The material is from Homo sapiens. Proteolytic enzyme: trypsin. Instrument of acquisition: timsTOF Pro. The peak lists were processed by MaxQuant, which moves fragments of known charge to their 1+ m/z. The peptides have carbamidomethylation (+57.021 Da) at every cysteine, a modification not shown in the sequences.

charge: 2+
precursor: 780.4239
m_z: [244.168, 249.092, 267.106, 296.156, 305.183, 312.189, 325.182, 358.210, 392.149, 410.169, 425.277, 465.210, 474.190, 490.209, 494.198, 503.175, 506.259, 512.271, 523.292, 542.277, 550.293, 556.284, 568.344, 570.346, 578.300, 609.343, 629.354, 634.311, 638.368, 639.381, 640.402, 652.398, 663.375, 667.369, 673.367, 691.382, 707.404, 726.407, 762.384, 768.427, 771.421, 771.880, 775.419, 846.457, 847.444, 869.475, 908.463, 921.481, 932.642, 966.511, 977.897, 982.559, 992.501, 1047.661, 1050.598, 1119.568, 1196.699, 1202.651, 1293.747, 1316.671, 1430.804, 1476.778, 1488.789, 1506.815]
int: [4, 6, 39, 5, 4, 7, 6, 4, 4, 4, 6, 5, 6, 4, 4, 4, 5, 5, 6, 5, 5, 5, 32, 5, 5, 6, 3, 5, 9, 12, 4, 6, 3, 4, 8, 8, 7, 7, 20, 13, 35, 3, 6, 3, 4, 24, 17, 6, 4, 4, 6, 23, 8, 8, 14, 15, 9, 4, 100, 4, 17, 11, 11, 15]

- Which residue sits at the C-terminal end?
  K (lysine).

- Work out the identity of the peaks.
  244.168 [y2]; 267.106 [b2]; 358.210 [y3]; 425.277 [internal PTLL]; 465.210 [b4]; 568.344 [y5]; 578.300 [b5]; 638.368 [y12-H2O^2+]; 639.381 [y6]; 673.367 [b6-H2O]; 691.382 [b6]; 707.404 [y13-NH3^2+]; 768.427 [y7]; 771.421 [p-H2O^2+]; 869.475 [y8]; 921.481 [b8]; 982.559 [y9]; 992.501 [b9]; 1196.699 [y11]; 1202.651 [b11]; 1293.747 [y12]; 1316.671 [b12]; 1430.804 [y13]

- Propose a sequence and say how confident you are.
  EHPTLLTEAPLNPK
Match probability: 99%
Alternative assignments: none

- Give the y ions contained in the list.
  y2, y3, y5, y6, y7, y8, y9, y11, y12 and y13.

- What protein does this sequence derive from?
  Actin, alpha skeletal muscle (ACTA1, P68133), residues 102 to 115; the same sequence is also encoded elsewhere (other genes: 3).

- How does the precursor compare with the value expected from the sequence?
  The error is -1.4 ppm, given a calculated m/z of 780.4250.